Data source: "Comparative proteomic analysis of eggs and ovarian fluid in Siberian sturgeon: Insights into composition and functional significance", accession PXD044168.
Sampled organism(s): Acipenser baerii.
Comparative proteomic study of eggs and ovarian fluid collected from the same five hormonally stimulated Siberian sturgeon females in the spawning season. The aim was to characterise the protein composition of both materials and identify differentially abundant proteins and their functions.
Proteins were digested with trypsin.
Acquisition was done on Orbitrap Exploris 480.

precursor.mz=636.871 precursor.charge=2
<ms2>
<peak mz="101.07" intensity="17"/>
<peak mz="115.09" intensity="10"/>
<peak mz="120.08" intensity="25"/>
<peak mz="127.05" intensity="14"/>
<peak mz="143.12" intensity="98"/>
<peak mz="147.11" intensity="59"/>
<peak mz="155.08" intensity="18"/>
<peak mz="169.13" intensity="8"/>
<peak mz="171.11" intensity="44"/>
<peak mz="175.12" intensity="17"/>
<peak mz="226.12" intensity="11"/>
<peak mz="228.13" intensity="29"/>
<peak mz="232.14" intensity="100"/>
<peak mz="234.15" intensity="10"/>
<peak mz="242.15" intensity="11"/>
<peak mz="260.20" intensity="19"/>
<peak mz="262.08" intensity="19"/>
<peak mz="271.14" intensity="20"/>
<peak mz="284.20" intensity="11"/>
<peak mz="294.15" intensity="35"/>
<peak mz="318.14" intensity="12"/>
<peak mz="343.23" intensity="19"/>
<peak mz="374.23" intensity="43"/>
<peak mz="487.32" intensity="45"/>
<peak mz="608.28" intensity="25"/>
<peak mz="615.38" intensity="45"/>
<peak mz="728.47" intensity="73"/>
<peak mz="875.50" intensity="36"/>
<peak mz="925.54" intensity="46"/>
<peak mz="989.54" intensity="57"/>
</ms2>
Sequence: GILNM(ox)LQINIK, probability 99%
Mods: oxidation on M5; Molecular formula: C56H101N15O16S; Calculated mass: 1271.7271 Da; Backbone bonds with an ion: 9 of 10; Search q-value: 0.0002
Assigned peaks: 101.07 imm Q | 143.12 a2 | 147.11 y1 | 171.11 b2 | 228.13 int LN | 242.15 int LQ | 260.20 y2 | 262.08 int NM(ox) | 284.20 b3 | 374.23 y3 | 487.32 y4 | 615.38 y5 | 728.47 y6 | 875.50 y7 | 925.54 y8-CH4SO | 989.54 y8